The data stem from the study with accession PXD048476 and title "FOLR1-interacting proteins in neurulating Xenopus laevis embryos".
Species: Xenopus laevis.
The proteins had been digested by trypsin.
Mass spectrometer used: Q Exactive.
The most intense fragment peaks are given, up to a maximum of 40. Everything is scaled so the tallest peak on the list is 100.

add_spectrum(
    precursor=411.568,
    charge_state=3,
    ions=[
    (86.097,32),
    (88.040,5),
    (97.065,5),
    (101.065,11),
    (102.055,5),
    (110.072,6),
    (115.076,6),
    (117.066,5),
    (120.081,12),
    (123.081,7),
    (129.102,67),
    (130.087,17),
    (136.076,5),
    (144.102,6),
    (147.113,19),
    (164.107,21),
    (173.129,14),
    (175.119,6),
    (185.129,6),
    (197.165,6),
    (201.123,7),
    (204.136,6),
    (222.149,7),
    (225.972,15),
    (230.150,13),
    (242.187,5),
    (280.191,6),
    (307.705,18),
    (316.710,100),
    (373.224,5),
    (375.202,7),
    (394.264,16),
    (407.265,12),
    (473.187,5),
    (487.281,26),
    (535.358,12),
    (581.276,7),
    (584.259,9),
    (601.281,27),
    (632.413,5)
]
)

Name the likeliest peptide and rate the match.
KLEDDPKFLK
Conf.: 99%
Could also be: none

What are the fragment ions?
147.113 -> y1+; 407.265 -> y3+; 204.136 -> y3++; 535.358 -> y4+; 632.413 -> y5+; 316.710 -> y5++; 242.187 -> b2+; 601.281 -> b5+; 129.102 -> y1-H2O+; 130.087 -> y1-NH3+; 584.259 -> b5-NH3+; 373.224 -> internal PKF; 473.187 -> internal LEDD; 86.097 -> imm(L/I); 88.040 -> imm(D); 102.055 -> imm(E); 120.081 -> imm(F)

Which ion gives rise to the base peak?
Identity of m/z 316.710: y5++ - the last 5 residues (PKFLK), charge 2+.